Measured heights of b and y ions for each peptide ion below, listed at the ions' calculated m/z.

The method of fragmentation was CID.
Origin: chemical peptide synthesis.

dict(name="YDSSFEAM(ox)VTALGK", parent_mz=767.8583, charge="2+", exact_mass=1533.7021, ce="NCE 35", ms2=[(279.10, 9, "b2"), (317.22, 18, "y3"), (366.13, 8, "b3"), (388.26, 22, "y4"), (403.73, 2, "y8²⁺"), (453.16, 9, "b4"), (468.25, 4, "y9²⁺"), (489.30, 40, "y5"), (541.78, 14, "y10²⁺"), (585.30, 11, "y11²⁺"), (588.37, 28, "y6"), (600.23, 17, "b5"), (628.81, 22, "y12²⁺"), (686.33, 39, "y13²⁺"), (729.27, 30, "b6"), (735.41, 100, "y7"), (800.31, 12, "b7"), (806.44, 85, "y8"), (935.49, 93, "y9"), (947.35, 14, "b8"), (1046.41, 16, "b9"), (1082.56, 59, "y10"), (1147.46, 15, "b10"), (1169.59, 18, "y11"), (1218.50, 14, "b11"), (1256.62, 27, "y12"), (1331.58, 40, "b12"), (1371.65, 6, "y13"), (1388.60, 10, "b13")])

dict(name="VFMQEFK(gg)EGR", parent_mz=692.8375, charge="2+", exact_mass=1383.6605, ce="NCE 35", ms2=[(232.14, 13, "y2"), (247.14, 14, "b2"), (361.18, 27, "y3"), (375.70, 2, "y5²⁺"), (378.18, 5, "b3"), (504.25, 8, "y7²⁺"), (506.24, 6, "b4"), (512.75, 3, "b7²⁺"), (569.77, 100, "y8²⁺"), (603.32, 39, "y4"), (605.78, 1, "b9²⁺"), (635.29, 31, "b5"), (643.30, 35, "y9²⁺"), (750.39, 53, "y5"), (782.35, 9, "b6"), (879.43, 52, "y6"), (1007.49, 37, "y7"), (1024.49, 16, "b7"), (1138.53, 26, "y8"), (1153.53, 11, "b8"), (1210.56, 5, "b9")])

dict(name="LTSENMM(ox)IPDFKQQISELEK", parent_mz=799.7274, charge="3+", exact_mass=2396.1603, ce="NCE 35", ms2=[(276.16, 2, "y2"), (431.21, 2, "b4"), (551.81, 6, "y9²⁺"), (605.31, 8, "y5"), (625.34, 35, "y10²⁺"), (676.30, 1, "b6"), (682.86, 3, "y11²⁺"), (712.33, 2, "b12²⁺"), (718.40, 9, "y6"), (731.38, 94, "y12²⁺"), (776.36, 2, "b13²⁺"), (787.92, 27, "y13²⁺"), (823.33, 3, "b7"), (846.46, 3, "y7"), (861.44, 19, "y14²⁺"), (926.96, 18, "y15²⁺"), (936.42, 8, "b8"), (974.52, 5, "y8"), (983.98, 30, "y16²⁺"), (1033.47, 1, "b9"), (1048.51, 11, "y17²⁺"), (1061.51, 1, "b18²⁺"), (1092.02, 100, "y18²⁺"), (1126.03, 2, "b19²⁺"), (1142.55, 12, "y19²⁺"), (1148.50, 12, "b10"), (1249.68, 1, "y10"), (1295.56, 1, "b11"), (1461.76, 2, "y12")])

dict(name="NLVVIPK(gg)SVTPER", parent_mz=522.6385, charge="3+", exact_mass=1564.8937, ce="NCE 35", ms2=[(175.12, 3, "y1"), (201.11, 6, "y3²⁺"), (228.13, 21, "b2"), (251.63, 1, "y4²⁺"), (301.17, 2, "y5²⁺"), (327.20, 30, "b3"), (401.21, 12, "y3"), (426.27, 16, "b4"), (439.78, 6, "b7²⁺"), (465.75, 6, "y7²⁺"), (502.26, 22, "y4"), (514.28, 66, "y8²⁺"), (539.36, 11, "b5"), (570.82, 32, "y9²⁺"), (583.35, 2, "b10²⁺"), (601.33, 6, "y5"), (620.36, 100, "y10²⁺"), (631.88, 1, "b11²⁺"), (636.41, 1, "b6"), (669.89, 76, "y11²⁺"), (688.36, 8, "y6"), (696.40, 1, "b12²⁺"), (726.43, 7, "y12²⁺"), (878.55, 1, "b7"), (930.50, 1, "y7"), (1027.55, 3, "y8")])

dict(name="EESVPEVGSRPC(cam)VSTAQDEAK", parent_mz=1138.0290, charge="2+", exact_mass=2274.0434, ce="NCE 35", ms2=[(347.19, 6, "y3"), (462.22, 7, "y4"), (584.29, 3, "b11²⁺"), (590.28, 3, "y5"), (661.32, 10, "y6"), (664.30, 1, "b12²⁺"), (671.29, 3, "b6"), (753.35, 4, "y14²⁺"), (762.36, 9, "y7"), (770.36, 3, "b7"), (802.89, 21, "y15²⁺"), (807.88, 9, "b15²⁺"), (827.38, 3, "b8"), (843.39, 6, "b16²⁺"), (849.39, 12, "y8"), (867.41, 3, "y16²⁺"), (907.42, 10, "b17²⁺"), (915.94, 100, "y17²⁺"), (948.46, 6, "y9"), (964.94, 3, "b18²⁺"), (965.47, 7, "y18²⁺"), (1008.99, 35, "y19²⁺"), (1029.46, 3, "b19²⁺"), (1064.98, 9, "b20²⁺"), (1070.51, 15, "b10"), (1073.51, 22, "y20²⁺"), (1108.49, 7, "y10"), (1205.55, 24, "y11"), (1327.59, 3, "b12"), (1361.65, 4, "y12"), (1426.66, 12, "b13"), (1448.68, 4, "y13"), (1505.70, 26, "y14"), (1513.70, 6, "b14"), (1604.77, 10, "y15"), (1614.74, 9, "b15"), (1685.78, 12, "b16"), (1813.84, 7, "b17"), (1830.87, 24, "y17"), (1928.87, 15, "b18"), (1929.93, 15, "y18")])